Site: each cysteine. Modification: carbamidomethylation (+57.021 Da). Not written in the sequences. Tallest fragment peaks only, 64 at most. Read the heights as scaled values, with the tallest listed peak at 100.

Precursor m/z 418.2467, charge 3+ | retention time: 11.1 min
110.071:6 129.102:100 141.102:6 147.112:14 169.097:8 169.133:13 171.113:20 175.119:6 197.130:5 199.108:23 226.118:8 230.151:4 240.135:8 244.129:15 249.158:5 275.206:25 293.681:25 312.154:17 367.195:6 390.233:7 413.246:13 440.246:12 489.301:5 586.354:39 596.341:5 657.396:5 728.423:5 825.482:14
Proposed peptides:
1. TKPTPAAPVDKK, 0.99
Modifications: none; Monoisotopic mass: 1251.7187 Da; Matched intensity: 73%; Backbone bonds with an ion: 9 of 11; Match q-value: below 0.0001; Protein match: Uncharacterized protein (DPMN_092895, A0A9D4R0K8); Protein's organism: Dreissena polymorpha
Explained peaks: 129.102 is y1-H2O, 586.354 is y5, 293.681 is y5^2+, 275.206 is y2, 312.154 is internal-PVD, 825.482 is y8, 147.112 is y1, 413.246 is y8^2+, 440.246 is internal-PVDK, 240.135 is internal-PAA, 390.233 is y3, 367.195 is internal-PTPA, 657.396 is y6, 489.301 is y4, 728.423 is y7, 596.341 is b6, 230.151 is b2

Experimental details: The sample was taken from Dreissena polymorpha. Peptides were generated by digestion with trypsin. Run on Q Exactive.